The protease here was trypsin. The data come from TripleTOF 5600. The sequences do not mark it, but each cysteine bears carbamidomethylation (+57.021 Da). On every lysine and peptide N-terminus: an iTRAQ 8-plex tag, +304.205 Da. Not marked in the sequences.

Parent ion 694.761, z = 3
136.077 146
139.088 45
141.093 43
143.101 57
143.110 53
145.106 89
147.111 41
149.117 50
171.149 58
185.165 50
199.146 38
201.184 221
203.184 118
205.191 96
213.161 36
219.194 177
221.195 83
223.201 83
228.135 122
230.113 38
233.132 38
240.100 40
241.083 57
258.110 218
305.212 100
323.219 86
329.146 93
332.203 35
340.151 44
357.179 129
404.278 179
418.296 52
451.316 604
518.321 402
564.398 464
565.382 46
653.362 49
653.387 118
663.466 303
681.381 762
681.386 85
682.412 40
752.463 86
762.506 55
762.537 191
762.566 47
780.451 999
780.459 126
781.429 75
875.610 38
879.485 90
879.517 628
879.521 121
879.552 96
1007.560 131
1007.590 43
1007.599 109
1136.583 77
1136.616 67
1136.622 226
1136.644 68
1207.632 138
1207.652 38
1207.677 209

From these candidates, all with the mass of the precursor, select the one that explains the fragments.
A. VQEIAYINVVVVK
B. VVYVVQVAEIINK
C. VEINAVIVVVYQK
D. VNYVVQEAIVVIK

(D)
Ion matches (b and y): 2 for A, 2 for B, 2 for C and 13 for D.

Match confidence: 99%
Labelled peaks: immonium Y (136.08), cleaved tag (305.21), internal QEA (329.15), b1 (404.28), y1 (451.32), b2 (518.32), y2 (564.40), a3 (653.39), y3 (663.47), b3 (681.39), y4 (762.54), b4 (780.46), y5 (875.61), b5 (879.52), b6 (1007.59), b7 (1136.62), b8 (1207.65)